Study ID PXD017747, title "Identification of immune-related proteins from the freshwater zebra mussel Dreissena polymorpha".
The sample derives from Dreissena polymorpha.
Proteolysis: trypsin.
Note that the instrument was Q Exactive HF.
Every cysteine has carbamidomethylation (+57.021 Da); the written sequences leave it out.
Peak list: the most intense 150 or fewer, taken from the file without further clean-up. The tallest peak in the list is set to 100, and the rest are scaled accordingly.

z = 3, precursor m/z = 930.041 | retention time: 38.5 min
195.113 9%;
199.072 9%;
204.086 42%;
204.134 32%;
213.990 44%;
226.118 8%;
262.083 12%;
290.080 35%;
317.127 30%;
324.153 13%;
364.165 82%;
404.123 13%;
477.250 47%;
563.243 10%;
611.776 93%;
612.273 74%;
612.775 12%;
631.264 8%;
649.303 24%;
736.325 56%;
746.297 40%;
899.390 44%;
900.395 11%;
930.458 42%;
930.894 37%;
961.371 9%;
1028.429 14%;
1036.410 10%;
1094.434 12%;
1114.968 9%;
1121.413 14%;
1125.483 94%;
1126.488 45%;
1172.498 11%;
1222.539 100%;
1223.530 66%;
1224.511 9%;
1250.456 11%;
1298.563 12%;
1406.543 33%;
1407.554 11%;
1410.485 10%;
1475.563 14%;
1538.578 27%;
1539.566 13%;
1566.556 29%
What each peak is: 195.113 = internal PP | 204.134 = y(2) | 290.080 = internal CE | 317.127 = b(3) | 324.153 = internal PPE | 364.165 = y(3) | 404.123 = internal CEN | 477.250 = y(4) | 563.243 = y(10)^2 | 611.776 = y(11)^2 | 612.273 = y(11)^2+i | 612.775 = y(11)^2+2i | 649.303 = y(6) | 736.325 = y(7) | 899.390 = y(8) | 900.395 = y(8)+i | 1028.429 = y(9) | 1114.968 = y(19)^2 | 1125.483 = y(10) | 1126.488 = y(10)+i | 1222.539 = y(11) | 1406.543 = b(12) | 1407.554 = b(12)+i | 1538.578 = a(13) | 1566.556 = b(13)
Putative peptide: GVCENSAQCRDECPPEYSGDICGK (almost certain, 99%)
Modified residues: only the fixed ones; Bonds covered: 12 of 23; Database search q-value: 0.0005; Protein match: Chitin-binding type-2 domain-containing protein (DPMN_064731, A0A9D4CE42); Observed mass: 2787.101 Da; Order not shown by the fragments: G1-C3, E4-N5, S6-E12, G19-D20, G23-K24